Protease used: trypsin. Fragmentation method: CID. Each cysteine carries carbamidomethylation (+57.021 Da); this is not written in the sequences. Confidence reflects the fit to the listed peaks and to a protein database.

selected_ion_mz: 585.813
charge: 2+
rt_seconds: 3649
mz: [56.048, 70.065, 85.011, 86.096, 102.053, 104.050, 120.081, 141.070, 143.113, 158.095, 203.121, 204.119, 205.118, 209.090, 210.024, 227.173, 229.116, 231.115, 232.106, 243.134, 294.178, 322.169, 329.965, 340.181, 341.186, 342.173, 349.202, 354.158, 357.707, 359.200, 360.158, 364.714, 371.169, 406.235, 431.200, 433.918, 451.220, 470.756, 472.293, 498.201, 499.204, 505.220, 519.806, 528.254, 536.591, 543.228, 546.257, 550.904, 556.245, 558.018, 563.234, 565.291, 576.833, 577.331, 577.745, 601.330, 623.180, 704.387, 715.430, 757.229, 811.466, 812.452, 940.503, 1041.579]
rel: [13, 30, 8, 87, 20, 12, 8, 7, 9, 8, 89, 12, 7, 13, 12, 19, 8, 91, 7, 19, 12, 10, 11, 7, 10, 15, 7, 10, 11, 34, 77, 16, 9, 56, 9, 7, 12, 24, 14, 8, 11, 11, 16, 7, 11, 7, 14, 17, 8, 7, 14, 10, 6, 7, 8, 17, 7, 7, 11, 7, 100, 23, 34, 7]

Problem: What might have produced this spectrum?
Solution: MVEPIELPSR
Certainty: 0.99

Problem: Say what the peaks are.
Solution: 811.466 y7+; 231.115 b2+; 203.121 a2+; 86.096 imm L/I; 360.158 b3+; 406.235 y7++; 940.503 y8+; 359.200 y3+; 70.065 imm P; 470.756 y8++; 243.134 internal-IE; 601.330 y5+; 342.173 y3-NH3+; 472.293 y4+; 104.050 imm M; 357.707 y6++; 341.186 y3-H2O+; 229.116 internal-VE; 158.095 y1-NH3+; 349.202 y6-NH3++

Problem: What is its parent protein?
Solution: Tryptophanase (tnaA, I3R0J3), residues 8 to 17.

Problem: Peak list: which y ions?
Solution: y3, y4, y5, y6, y7 and y8.

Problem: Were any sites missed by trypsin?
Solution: It has none.

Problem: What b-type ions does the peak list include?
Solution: b2 and b3.